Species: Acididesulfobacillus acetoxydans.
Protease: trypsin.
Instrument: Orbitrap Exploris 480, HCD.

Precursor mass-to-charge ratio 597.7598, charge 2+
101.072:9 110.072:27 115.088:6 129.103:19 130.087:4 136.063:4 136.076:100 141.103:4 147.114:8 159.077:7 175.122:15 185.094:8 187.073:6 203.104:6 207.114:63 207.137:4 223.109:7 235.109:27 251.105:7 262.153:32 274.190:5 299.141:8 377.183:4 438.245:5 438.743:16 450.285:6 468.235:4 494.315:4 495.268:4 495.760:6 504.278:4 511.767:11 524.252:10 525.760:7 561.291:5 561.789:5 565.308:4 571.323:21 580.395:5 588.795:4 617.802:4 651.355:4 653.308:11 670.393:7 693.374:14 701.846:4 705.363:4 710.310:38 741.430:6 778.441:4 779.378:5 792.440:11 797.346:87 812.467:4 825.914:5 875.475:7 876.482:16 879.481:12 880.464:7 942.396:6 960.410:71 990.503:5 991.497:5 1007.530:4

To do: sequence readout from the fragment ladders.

The precursor, m/z 597.7598 with charge state 2+, has neutral mass 1193.505 Da.

Reading the y ions from the C-terminus, with water plus a proton (19.018) as the start:
y1 175.122: +156.104 = R
y2 262.153: +87.031 = S
y3 377.183: +115.030 = D
y4 524.252: +147.069 = F
y6 710.310: +186.058 = possibly A + D, or E + G
y7 797.346: +87.036 = S
y8 960.410: +163.064 = Y
Interval from the last y ion to the full peptide (MH+): 234.10 = possibly A + Y, or F + S, or H + P

Putting the steps together: {234.10}YS{186.058}FDSR. This is not a full sequence.

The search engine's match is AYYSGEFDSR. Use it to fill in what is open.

234.10 = AY (calculated 234.100)
186.058 = GE (calculated 186.064)
The whole peptide comes to 1193.499 Da, against 1193.505 measured.

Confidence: 0.99
Annotation:
136.076	imm. Y
159.077	int GE-CO
175.122	y1
187.073	int GE
207.114	a2
223.109	int YS-CO
235.109	b2
251.105	int YS
262.153	y2
377.183	y3
524.252	y4
710.310	y6
797.346	y7
942.396	y8-H2O
960.410	y8